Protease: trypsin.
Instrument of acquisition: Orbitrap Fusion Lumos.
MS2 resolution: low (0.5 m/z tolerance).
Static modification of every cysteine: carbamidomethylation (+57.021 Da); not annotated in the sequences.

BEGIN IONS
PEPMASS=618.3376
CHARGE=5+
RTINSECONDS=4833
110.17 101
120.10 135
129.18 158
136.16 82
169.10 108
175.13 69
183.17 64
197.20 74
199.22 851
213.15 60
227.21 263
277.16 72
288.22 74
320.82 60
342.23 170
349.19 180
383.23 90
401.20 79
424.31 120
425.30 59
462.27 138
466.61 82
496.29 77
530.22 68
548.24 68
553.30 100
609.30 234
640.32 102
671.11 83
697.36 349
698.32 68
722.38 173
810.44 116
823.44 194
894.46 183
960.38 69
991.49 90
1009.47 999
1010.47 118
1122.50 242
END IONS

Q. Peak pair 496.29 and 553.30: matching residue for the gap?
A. gap=57.01; residue=glycine (G); residue mass=57.02

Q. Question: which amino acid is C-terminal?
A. R, that is, arginine.

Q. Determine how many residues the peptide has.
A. Length: 28 residues.

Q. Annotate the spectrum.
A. [(175.13, "y1"), (288.22, "y2"), (213.15, "y3²⁺"), (496.29, "y4"), (553.30, "y5"), (277.16, "y5²⁺"), (640.32, "y6"), (320.82, "y6²⁺"), (697.36, "y7"), (349.19, "y7²⁺"), (810.44, "y8"), (462.27, "y9²⁺"), (722.38, "y14²⁺"), (424.31, "b7²⁺"), (960.38, "b8"), (823.44, "b14²⁺"), (671.11, "b17³⁺"), (110.17, "imm. H"), (120.10, "imm. F"), (136.16, "imm. Y"), (698.32, "y7 13C")]

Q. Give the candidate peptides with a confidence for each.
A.
1) FKDYVHGIPVYLIVHDNPGLLGSGAHLR | high, 99%